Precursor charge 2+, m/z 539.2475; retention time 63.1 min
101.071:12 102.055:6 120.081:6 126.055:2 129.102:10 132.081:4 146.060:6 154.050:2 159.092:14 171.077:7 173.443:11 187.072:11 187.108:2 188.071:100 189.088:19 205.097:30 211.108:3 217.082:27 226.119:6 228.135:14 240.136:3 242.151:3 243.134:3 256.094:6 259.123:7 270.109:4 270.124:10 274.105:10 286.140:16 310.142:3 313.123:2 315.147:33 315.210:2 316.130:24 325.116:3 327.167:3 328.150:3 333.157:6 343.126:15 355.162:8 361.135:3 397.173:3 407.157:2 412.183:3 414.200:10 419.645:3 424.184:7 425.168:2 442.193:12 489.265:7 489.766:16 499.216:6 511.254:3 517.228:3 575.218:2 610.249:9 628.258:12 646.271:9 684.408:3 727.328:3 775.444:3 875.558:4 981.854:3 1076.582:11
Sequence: SEGSVGEVQW - confident
Modified residues: none
Elemental formula: C46H68N12O18
Precursor mass error: +2.8 ppm
Matched intensity: 46%
Cleavages seen: 7 of 9
Taxon: Homo sapiens
Peak identities: y1 at 205.097 | y2 at 333.157 | b2 at 217.082 | b3 at 274.105 | b4 at 361.135 | b6 at 517.228 | b7 at 646.271 | y2-H2O at 315.147 | y2-NH3 at 316.130 | b3-H2O at 256.094 | b4-H2O at 343.126 | b5-H2O at 442.193 | b6-H2O at 499.216 | b7-H2O at 628.258 | b8-H2O at 727.328 | a2 at 189.088 | internal VGE at 286.140 | internal GEVQ at 414.200 | Q immonium at 101.071 | E immonium at 102.055 | W immonium at 159.092

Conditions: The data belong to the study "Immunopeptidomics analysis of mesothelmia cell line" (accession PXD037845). Sample source (organism): Homo sapiens. The peptides were not produced by a protease digestion step. Source instrument: Orbitrap Fusion.